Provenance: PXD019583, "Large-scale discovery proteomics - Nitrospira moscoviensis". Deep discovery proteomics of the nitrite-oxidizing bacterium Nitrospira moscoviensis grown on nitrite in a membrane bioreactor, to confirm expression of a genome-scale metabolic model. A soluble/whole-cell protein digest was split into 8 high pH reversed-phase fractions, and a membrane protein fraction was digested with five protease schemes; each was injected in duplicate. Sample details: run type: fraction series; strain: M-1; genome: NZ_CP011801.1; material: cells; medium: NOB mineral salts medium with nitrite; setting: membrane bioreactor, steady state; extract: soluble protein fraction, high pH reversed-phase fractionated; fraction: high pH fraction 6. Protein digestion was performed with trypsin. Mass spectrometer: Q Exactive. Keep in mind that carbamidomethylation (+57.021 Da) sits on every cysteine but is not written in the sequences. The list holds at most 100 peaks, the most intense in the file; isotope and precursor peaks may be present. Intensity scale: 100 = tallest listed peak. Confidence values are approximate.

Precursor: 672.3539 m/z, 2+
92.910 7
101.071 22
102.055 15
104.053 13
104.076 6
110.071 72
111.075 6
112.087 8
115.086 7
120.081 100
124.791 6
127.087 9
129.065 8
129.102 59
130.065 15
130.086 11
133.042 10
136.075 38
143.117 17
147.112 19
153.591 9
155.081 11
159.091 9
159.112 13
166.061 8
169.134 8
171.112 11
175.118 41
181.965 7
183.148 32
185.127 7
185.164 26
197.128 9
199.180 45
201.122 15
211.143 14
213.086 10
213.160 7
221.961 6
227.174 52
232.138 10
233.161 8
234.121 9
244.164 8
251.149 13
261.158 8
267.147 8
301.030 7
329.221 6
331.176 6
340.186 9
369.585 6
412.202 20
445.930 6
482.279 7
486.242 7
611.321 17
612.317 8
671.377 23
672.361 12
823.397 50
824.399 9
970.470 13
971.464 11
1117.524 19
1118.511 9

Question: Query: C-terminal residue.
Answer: The residue is arginine (R).

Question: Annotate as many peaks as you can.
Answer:
102.055,imm(E)
110.071,imm(H)
111.075,imm(H) isotope
112.087,imm(R-NH3)
120.081,imm(F)
143.117,internal LG-CO
171.112,internal LG
175.118,y1
199.180,a2
213.086,internal PD
227.174,b2
232.138,y2
233.161,internal LF-CO
251.149,internal HL
261.158,internal LF
412.202,y7++
482.279,y4
611.321,y5
823.397,y7
824.399,y7 isotope
970.470,y8
1117.524,y9

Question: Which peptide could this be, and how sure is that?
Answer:
* ILFFPDEHLGR (high)

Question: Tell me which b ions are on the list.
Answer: b2.

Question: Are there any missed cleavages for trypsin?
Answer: None were missed.

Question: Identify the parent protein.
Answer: Quinolinate synthase (nadA, A0A0K2G935), residues 177 to 187.

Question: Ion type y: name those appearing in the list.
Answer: y1, y2, y4, y5, y7, y8 and y9.